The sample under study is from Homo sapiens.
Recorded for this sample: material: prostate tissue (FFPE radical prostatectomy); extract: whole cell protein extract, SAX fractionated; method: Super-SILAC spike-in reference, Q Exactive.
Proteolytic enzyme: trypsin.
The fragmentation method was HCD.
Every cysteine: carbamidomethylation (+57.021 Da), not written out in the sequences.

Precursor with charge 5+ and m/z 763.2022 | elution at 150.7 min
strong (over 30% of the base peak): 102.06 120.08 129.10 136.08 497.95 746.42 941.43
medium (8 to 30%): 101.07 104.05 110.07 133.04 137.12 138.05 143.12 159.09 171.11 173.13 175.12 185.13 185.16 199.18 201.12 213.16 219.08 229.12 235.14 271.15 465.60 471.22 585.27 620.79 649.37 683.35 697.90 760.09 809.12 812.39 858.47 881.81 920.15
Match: NRPLSDEELDAM[+15.9949]FPEGYKVLPPPAGYVPIRTPAR, good
Error: +9.0 ppm
Bond coverage: 13 of 33
Protein: Splicing factor 3B subunit 1 (SF3B1, O75533)
Protein's organism: Homo sapiens
Measured neutral mass: 3810.975 Da
Order not fixed by the main ion series: N1-R2, P3-D6, P14-L20, P23-A33
Peak assignments: {"120.08": "Imm-F", "746.42": "y14++", "136.08": "Imm-Y", "497.95": "y14+++", "102.06": "Imm-E", "941.43": "b8", "760.09": "y21+++", "173.13": "LS-CO internal", "697.90": "y13++", "271.15": "b2", "201.12": "LS internal", "649.37": "y12++", "185.16": "VL-CO internal", "585.27": "b10++", "920.15": "y25+++", "471.22": "b8++", "812.39": "b7", "175.12": "y1", "219.08": "AM[+15.9949] internal", "465.60": "y13+++", "683.35": "b6", "229.12": "LD internal", "213.16": "VL internal", "809.12": "y22+++", "881.81": "y24+++", "620.79": "b11++", "104.05": "Imm-M"}